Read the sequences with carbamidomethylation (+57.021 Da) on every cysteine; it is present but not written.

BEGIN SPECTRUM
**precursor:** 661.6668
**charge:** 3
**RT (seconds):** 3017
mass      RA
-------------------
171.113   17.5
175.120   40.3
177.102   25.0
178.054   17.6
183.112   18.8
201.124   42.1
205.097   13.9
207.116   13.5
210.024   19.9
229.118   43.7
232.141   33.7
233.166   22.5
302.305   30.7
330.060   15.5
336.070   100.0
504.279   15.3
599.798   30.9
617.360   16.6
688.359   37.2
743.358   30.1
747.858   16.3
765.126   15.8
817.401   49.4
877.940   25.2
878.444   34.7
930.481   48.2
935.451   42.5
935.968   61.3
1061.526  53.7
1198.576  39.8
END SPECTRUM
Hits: {"IDNSELLHMLESPESLR": "very high"}
Modifications: none
Calculated mass: 1981.9779 Da
Bond coverage: 9 of 16
Order taken from the database: N3-L7, S12-P13, E14-L16
Annotation: y1 175.12, y4 504.28, y6 688.36, y7 817.40, y8 930.48, y9 1061.53, y10 1198.58, y10 2+ 599.80, y15 2+ 877.94, y16 2+ 935.45, b2 229.12, a2 201.12, y15 2+ isotope 878.44

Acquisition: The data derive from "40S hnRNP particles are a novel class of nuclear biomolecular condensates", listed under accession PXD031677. Sample species: Homo sapiens. Peptides were generated by digestion with trypsin.